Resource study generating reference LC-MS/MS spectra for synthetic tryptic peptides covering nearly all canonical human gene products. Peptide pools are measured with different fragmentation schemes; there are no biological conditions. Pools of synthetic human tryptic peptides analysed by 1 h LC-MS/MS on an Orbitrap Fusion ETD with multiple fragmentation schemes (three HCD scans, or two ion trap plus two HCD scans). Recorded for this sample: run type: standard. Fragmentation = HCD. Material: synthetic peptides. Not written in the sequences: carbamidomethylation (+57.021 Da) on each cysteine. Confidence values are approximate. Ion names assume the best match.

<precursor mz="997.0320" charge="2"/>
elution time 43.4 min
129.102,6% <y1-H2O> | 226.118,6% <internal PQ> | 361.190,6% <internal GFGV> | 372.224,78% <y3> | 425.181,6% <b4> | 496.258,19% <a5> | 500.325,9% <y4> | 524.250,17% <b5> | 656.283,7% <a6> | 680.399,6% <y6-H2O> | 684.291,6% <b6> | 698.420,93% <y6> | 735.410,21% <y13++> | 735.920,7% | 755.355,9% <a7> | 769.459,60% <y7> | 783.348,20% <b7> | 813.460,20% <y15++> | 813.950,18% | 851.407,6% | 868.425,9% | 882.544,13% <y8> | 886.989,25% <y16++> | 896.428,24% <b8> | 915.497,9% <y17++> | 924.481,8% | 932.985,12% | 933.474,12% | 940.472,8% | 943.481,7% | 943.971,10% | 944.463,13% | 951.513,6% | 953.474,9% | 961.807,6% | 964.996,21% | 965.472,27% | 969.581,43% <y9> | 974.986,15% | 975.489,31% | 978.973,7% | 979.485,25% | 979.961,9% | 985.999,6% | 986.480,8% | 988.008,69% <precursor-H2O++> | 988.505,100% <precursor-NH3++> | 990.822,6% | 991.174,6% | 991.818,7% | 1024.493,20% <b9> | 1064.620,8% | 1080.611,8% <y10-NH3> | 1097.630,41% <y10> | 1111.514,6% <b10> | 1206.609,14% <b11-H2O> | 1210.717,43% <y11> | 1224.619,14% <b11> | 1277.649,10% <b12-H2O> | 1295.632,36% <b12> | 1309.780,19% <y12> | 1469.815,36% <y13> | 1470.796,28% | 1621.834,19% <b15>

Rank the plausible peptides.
{"YGFGVCVIQSIAPTKPQK": "very high"}

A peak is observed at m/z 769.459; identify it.
The annotation at m/z 769.459 is y7, which stands for the last 7 residues (APTKPQK), charge 1+.

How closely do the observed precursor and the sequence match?
Calc. m/z 997.0324, error -0.4 ppm.